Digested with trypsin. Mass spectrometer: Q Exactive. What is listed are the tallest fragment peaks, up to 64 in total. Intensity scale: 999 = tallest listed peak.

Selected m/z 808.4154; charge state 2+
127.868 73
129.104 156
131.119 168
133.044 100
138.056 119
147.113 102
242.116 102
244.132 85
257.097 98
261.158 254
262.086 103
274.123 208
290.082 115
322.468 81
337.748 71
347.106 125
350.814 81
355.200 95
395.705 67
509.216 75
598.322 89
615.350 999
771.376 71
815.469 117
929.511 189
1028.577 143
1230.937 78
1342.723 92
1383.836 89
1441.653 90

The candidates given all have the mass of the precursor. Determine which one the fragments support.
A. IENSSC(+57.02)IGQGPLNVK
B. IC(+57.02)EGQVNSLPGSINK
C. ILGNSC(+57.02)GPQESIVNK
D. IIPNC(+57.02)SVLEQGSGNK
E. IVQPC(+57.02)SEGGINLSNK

B.

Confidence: 0.99
Assigned peaks: y1 at 147.113; y2 at 261.158; y6 at 615.350; y8 at 815.469; y9 at 929.511; y10 at 1028.577; y13 at 1342.723; b2 at 274.123; y1-H2O at 129.104; y2-NH3 at 244.132; y6-NH3 at 598.322; int(PGS) at 242.116; int(C(+57.02)E-CO) at 262.086; int(C(+57.02)E) at 290.082; int(C(+57.02)EG) at 347.106; int(SLPG) at 355.200; immonium C(cam) at 133.044